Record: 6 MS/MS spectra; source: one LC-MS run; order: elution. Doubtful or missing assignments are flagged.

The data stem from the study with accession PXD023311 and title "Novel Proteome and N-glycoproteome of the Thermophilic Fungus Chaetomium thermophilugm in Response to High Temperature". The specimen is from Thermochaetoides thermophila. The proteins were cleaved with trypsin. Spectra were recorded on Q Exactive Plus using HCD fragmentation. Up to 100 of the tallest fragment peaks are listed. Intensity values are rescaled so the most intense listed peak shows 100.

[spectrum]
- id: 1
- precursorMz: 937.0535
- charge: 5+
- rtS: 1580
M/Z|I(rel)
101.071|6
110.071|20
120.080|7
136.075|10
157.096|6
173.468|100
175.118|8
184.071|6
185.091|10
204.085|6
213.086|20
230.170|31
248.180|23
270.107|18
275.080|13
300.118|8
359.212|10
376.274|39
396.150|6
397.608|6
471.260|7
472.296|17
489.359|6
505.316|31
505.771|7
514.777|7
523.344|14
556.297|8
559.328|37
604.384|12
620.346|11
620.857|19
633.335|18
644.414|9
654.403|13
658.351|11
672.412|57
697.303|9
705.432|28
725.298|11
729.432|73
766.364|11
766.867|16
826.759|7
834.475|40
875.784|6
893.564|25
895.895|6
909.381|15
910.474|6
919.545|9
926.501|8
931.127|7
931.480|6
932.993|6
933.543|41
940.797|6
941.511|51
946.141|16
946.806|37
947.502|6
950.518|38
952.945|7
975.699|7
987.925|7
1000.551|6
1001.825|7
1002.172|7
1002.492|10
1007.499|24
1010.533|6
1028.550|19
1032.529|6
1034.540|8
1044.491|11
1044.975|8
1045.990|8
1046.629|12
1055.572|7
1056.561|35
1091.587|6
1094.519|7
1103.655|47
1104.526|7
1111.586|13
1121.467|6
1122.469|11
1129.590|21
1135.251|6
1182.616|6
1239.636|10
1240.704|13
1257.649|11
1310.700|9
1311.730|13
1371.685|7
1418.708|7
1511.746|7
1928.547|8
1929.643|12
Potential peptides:
  (+229.16)-ELSLGPDSTQNC(+57.02)EPSPDFNGGHPDPNLTYAHGLVETVEK(+229.16) with an M+1 precursor - 0.80
  (+229.16)-ELSLGPDSTQNC(+57.02)EPSPDFN(+0.98)GGHPDPNLTYAHGLVETVEK(+229.16) - 0.15
Either deamidation, or the instrument picked a heavier isotope.
Peak assignments (best match):
ion	m/z
b5	729.432
b4	672.412
b7	941.511
y8	1103.655
y6	933.543
y5	834.475
y1	376.274
y15++	950.518
b3	559.328
y17++	1056.561
y2	505.316
cleaved tag	230.170
y4	705.432
y26+++	1007.499
b9	1129.590
internal PD	213.086
immonium H	110.071
y9++	620.857
b8	1028.550
internal GPD	270.107
b2	472.296
y24+++	946.141
y9	1240.704
b4-H2O	654.403
b9-H2O	1111.586
internal NC(+57.02)	275.080
y3	604.384
y7	1046.629
b10	1257.649
b1	359.212
internal PS	185.091
immonium Y	136.075
b10-H2O	1239.636
a4	644.414
internal PDS	300.118
immonium F	120.080
y24++	1418.708
b11	1371.685
internal PS-CO	157.096
a8	1000.551
immonium Q	101.071
b8-H2O	1010.533

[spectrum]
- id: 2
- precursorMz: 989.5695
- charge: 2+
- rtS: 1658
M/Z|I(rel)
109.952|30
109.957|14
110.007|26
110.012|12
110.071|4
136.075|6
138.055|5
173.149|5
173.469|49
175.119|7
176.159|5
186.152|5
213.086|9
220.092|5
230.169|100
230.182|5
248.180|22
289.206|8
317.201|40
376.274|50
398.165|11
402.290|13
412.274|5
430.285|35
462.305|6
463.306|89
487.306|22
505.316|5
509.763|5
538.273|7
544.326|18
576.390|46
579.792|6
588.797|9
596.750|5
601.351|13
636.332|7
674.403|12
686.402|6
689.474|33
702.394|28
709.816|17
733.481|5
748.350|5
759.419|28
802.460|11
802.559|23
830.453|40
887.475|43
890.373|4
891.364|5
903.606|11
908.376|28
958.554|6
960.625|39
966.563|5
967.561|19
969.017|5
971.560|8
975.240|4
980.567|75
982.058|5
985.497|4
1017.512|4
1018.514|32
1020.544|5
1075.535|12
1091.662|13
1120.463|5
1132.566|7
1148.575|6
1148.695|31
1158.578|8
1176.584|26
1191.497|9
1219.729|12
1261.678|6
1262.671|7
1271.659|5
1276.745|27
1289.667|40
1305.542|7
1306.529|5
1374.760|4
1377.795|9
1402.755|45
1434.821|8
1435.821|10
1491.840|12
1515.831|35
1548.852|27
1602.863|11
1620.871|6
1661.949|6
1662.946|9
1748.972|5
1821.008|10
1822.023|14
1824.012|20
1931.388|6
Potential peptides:
  (+229.16)-SLGGGTGAGMGTLLISK(+229.16) - 0.99
Theoretical neutral mass: 1977.1334 Da; Precursor error: -4.5 ppm; Explained intensity: 70%; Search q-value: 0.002; Peptide ends: one end was not made by the enzyme; Order not fixed by the main ion series: none
Peak assignments:
ion	m/z
cleaved tag	230.169
y2	463.306
p-H2O++	980.567
y1	376.274
y3	576.390
b14	1402.755
b9	887.475
b8	830.453
b13	1289.667
b1	317.201
y7	960.625
b15	1515.831
b2	430.285
y4	689.474
b10	1018.514
y9	1148.695
b7	759.419
b6	702.394
y11	1276.745
y15	1548.852
b12	1176.584
y5	802.559
b3	487.306
b4	544.326
y8	1091.662
a2	402.290
b5	601.351
y14	1491.840
b11	1075.535
y10	1219.729
a6	674.403
a8	802.460
y6	903.606
b16	1602.863
y13 iso1	1435.821
y12	1377.795
y16 iso1	1662.946
y13	1434.821
a1	289.206
b12-H2O	1158.578
y16	1661.949
a13	1261.678
b13-H2O	1271.659
b2-H2O	412.274
a14	1374.760

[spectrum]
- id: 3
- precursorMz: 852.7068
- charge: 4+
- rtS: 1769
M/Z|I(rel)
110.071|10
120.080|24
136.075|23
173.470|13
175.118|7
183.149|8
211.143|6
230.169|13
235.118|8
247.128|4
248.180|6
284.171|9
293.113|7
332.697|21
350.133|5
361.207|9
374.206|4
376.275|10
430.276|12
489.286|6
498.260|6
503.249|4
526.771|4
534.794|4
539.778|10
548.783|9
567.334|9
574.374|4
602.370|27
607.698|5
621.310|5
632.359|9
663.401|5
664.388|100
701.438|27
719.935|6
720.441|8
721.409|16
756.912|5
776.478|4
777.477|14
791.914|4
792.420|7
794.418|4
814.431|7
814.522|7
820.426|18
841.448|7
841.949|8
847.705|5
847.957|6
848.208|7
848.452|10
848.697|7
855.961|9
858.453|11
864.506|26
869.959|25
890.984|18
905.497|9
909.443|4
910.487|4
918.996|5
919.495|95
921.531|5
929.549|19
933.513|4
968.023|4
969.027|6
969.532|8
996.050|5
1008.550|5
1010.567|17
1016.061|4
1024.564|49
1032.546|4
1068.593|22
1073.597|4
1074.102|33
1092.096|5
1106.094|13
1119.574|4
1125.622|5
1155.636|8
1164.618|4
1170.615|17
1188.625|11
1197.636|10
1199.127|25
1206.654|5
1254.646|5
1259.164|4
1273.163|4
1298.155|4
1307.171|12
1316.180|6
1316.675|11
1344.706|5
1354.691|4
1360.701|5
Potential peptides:
  (+229.16)-TTGIVLDSGDGVTH(+57.02)VVPIYEGFSLPHAIAR - 0.65
Peak assignments:
ion	m/z
y6	664.388
b16++	919.495
b18++	1024.564
b5	701.438
b4	602.370
y8	864.506
b15++	869.959
b21++	1199.127
immonium F	120.080
immonium Y	136.075
y10	1068.593
y6++	332.697
b7	929.549
b14++	820.426
b20++	1170.615
y7	777.477
b19++	1106.094
cleaved tag	230.169
y4	430.276
b23-H2O++	1307.171
b23++ iso1	1316.675
b10	1188.625
immonium H	110.071
p-NH3++++	848.452
y11	1197.636
y5++	284.171
y5	567.334
internal PH	235.118
internal PI-CO	183.149
y1	175.118
p-H2O++++	848.208
b6	814.522
p-NH3++++ iso1	848.697
internal YE	293.113
b3	489.286
b23++	1316.180
internal PI	211.143
internal YEG	350.133
y12	1360.701
b12	1344.706
a4	574.374
internal PIY	374.206
b9	1073.597
b16-H2O++	910.487
y10++	534.794
b17++	968.023
y18++	1032.546
internal PIYE	503.249

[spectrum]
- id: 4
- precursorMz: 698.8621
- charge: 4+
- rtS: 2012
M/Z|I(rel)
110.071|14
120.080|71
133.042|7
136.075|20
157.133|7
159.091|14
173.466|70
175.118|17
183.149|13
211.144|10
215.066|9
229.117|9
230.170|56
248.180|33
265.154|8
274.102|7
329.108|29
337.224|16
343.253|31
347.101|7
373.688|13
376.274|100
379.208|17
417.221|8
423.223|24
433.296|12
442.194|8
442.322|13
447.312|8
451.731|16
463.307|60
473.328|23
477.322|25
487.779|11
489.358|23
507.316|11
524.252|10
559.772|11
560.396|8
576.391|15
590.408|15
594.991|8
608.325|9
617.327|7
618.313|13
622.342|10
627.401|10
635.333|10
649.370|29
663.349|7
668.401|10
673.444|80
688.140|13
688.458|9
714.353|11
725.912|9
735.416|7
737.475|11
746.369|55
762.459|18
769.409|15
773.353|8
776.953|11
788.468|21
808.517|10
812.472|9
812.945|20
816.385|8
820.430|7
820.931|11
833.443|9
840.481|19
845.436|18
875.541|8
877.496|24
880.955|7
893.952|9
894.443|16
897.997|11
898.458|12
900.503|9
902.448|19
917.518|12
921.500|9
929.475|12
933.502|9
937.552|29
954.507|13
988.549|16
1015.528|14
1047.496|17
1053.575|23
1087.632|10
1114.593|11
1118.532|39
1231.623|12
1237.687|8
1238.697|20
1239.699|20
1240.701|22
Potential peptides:
  (+229.16)-IC(+57.02)DQVSDAILDAC(+57.02)LAEDPLSK(+229.16) with an M+1 precursor - 0.99
Theoretical neutral mass: 2790.4185 Da; Explained intensity: 33%; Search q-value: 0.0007; Order not fixed by the main ion series: C2-D3, S6-D7, L10-L14
Peak assignments:
ion	m/z
y1	376.274
y4	673.444
y2	463.307
cleaved tag	230.170
b4	746.369
b8	1118.532
b1	343.253
y5	788.468
b5	845.436
b7	1047.496
y7	988.549
y4++	337.224
y3	576.391
b3	618.313
b9	1231.623
y6	917.518
internal DAC(+57.02)	347.101
immonium C(cam)	133.042
internal SDA	274.102

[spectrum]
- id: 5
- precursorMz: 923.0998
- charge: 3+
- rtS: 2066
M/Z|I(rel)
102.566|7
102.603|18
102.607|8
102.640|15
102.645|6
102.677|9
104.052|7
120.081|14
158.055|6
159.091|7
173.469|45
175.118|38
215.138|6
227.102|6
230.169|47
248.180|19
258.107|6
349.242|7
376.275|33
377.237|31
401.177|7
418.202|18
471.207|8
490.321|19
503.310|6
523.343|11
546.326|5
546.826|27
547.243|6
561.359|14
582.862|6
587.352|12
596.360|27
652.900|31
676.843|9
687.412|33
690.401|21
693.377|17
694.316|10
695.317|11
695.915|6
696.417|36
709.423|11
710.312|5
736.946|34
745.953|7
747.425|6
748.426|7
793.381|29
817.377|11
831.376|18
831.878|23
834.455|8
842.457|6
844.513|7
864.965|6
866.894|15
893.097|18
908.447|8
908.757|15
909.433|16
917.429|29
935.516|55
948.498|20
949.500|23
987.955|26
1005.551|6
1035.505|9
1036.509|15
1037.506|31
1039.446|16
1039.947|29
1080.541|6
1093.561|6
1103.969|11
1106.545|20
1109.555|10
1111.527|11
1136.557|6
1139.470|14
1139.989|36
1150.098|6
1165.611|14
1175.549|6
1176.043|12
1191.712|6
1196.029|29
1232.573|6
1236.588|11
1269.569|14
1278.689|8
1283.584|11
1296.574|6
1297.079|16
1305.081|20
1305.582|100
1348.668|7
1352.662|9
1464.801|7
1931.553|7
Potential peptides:
  (+229.16)-FIAEGSNMGC(+57.02)TLEAIEVFENER, carrying a sodium ion in place of a proton (+21.982 Da) at an undetermined site - 0.90
Peak assignments:
ion	m/z
cleaved tag	230.169
y1	175.118
b1	377.237
y21++	1196.029
y6	793.381
p-NH3+++	917.429
y18++ iso1	1039.947
b7 iso1	949.500
b4	690.401
b7	948.498
y9	1106.545
b2	490.321
y3	418.202
y18++	1039.446
immonium F	120.081
b3	561.359
y19++	1103.969
y5	694.316
y8	1035.505
b6	834.455
a1	349.242
y3-NH3	401.177
immonium M	104.052
b5	747.425
internal AEG	258.107
b9	1136.557
y4	547.243

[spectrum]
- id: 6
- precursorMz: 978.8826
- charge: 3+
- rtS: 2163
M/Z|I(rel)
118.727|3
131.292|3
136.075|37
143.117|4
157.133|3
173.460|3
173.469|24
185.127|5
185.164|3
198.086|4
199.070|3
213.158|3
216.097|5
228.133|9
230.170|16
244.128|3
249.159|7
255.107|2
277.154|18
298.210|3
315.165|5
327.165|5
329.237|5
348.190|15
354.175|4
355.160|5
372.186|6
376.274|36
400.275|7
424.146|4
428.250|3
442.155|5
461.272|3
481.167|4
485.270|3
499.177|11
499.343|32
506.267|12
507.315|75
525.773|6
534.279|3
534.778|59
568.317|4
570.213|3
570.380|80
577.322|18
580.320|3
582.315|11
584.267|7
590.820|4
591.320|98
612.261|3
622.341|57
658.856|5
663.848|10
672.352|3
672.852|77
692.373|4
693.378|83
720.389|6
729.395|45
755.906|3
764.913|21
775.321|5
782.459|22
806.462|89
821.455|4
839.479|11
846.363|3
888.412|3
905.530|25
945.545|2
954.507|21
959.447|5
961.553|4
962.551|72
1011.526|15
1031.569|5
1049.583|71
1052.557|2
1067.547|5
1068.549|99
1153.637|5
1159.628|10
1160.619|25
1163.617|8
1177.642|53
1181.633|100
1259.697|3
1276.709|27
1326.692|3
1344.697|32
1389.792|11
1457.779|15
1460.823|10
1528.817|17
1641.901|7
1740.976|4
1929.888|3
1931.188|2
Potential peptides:
  (+229.16)-VAVAPDGN(+0.98)GGIYLALVQSGVLADM(+15.99)K(+229.16) with an M+1 precursor - 0.35
Peak assignments:
ion	m/z
b11	1181.633
b10	1068.549
b4	570.380
immonium Y	136.075
y1	376.274
b3	499.343
b12	1344.697
b6	782.459
b8	954.507
b14	1528.817
cleaved tag	230.170
internal YLA	348.190
b13	1457.779
b9	1011.526
b7	839.479
internal PDGN(+0.98)GG	499.177
internal GGI	228.133
b11-H2O	1163.617
b15	1641.901
b2	400.275
internal VQSG	372.186
a11	1153.637
b1	329.237
internal VQS	315.165
internal PDGN(+0.98)G	442.155
b16	1740.976
internal SGV	244.128
internal IYLA	461.272
b12-H2O	1326.692
internal LAL	298.210
internal LVQS	428.250